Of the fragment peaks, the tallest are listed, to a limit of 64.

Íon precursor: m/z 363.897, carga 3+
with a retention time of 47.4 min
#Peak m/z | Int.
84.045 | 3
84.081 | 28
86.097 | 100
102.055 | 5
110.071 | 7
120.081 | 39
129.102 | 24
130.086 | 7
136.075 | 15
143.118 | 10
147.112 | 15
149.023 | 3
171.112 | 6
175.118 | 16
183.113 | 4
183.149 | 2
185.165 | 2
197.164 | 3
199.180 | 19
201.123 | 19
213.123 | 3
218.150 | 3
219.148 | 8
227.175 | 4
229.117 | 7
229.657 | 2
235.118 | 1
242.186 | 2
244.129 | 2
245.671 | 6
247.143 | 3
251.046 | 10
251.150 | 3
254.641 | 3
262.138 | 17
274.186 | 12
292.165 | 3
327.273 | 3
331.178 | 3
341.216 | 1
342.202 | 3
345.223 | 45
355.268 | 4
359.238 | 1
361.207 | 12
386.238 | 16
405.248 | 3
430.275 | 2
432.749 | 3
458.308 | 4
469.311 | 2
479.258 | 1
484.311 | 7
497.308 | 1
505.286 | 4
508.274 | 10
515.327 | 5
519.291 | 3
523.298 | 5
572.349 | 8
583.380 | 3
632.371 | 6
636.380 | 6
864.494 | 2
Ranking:
#1 YKLIGGLAVR - secure, 99%
Molecular formula: C51H88N14O12
Theoretical neutral mass: 1088.6706 Da
Explained intensity: 44%
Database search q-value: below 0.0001
Organism: Nasonia vitripennis
Marked peaks: 84.081 = immonium K-NH3 | 86.097 = immonium L/I | 136.075 = immonium Y | 175.118 = y1+ | 229.657 = y4++ | 274.186 = y2+ | 292.165 = b2+ | 341.216 = internal LIGG | 345.223 = y3+ | 355.268 = internal KLI | 405.248 = b3+ | 458.308 = y4+ | 515.327 = y5+ | 572.349 = y6+ | 632.371 = b6+
Probably co-isolated: LLDIIHPAAK [z=3] - 147.112 = y1+ | 218.150 = y2+ | 227.175 = b2+ | 342.202 = b3+ | 386.238 = y4+ | 523.298 = y5+ | 636.380 = y6+ | 864.494 = y8+

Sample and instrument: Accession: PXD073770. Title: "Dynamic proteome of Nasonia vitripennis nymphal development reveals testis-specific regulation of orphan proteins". Derived from Nasonia vitripennis. Digested with trypsin. Acquired on Q Exactive HF.